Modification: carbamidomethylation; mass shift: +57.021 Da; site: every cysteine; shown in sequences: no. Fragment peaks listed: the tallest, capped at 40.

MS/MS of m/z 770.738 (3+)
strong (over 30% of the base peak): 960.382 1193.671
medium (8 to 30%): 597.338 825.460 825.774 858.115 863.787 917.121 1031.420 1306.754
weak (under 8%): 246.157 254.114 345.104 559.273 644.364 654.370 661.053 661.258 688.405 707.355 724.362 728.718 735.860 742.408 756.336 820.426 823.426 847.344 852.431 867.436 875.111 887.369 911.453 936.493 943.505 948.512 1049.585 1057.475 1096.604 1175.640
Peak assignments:
- y2, 246.16
- b3-H2O, 254.11
- internal-PSSSSL, 559.27
- y11^2, 597.34
- y6, 688.41
- y7, 825.46
- y10, 1096.60
- y11, 1193.67
- y12, 1306.75
Possible peptides:
* SSPSSPSSSSLLPSALHTLLDAR [0.90]
Modifications: none
Calculated monoisotopic mass: 2309.1863 Da
Bonds covered: 6 of 22
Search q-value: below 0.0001
Protein match: mannosyl-oligosaccharide glucosidase (BN1205_089790, V4ZGP4)
Position in protein: 886-908
Protein's organism: Toxoplasma gondii
Observed mass: 2309.192 Da
Order taken from the database: S1-L11, S14-L16, T18-D21, A22-R23

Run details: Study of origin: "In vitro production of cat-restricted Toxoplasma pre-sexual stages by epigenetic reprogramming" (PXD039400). The study's record names Homo sapiens and Toxoplasma gondii RH. The study tests whether the transcription factors AP2XII-1 and AP2XI-2 repress merozoite genes in Toxoplasma tachyzoites. Human fibroblasts were infected with an RH strain in which both factors carry auxin-inducible degrons. The cells were treated with indole-3-acetic acid for 24, 32 or 48 h or mock-treated, and whole-proteome changes were measured in three biological replicates per condition. Proteins were proteolysed with trypsin. Mass spectrometer used: Q Exactive HF.